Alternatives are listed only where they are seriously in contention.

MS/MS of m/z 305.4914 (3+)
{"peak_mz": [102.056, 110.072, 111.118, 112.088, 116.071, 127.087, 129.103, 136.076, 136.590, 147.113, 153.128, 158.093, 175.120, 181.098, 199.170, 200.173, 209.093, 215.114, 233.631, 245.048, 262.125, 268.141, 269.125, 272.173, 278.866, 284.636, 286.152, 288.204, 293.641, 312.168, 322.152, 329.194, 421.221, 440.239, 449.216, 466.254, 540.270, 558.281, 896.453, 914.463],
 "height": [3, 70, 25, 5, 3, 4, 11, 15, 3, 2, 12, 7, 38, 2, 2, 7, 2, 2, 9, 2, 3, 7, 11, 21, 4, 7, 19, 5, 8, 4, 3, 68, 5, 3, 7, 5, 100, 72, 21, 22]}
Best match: ERYHGPR
Certainty: confident, 99%
Chemical formula: C39H59N15O11; Calculated monoisotopic mass: 913.4518 Da; Observed mass: 913.452 Da; Order taken from the database: E1-R2
Labelled peaks: [(110.07, "imm H"), (329.19, "y3"), (175.12, "y1"), (914.46, "prec"), (272.17, "y2"), (286.15, "b2"), (136.08, "imm Y"), (269.13, "b2-NH3"), (233.63, "y4++"), (293.64, "b4++"), (449.22, "b3"), (284.64, "b4-H2O++"), (158.09, "y1-NH3"), (268.14, "b2-H2O"), (466.25, "y4"), (421.22, "a3"), (112.09, "imm R-NH3"), (312.17, "y3-NH3"), (102.06, "a1"), (322.15, "b5++"), (136.59, "y2++")]

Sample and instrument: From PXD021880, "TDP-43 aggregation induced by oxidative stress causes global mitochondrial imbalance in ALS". Source organism: Mus musculus. Tryptic digests of cells analysed on EASY-nLC 1000 coupled to Q Exactive HF, positive nanoESI, data-dependent top-20 HCD, MS1 120000 resolution, m/z 300-1800; searched with MaxQuant/Andromeda. The digest was prepared with trypsin. Mass spectrometer: Q Exactive HF. Fragments with a clear isotope pattern were recalculated as singly charged ions.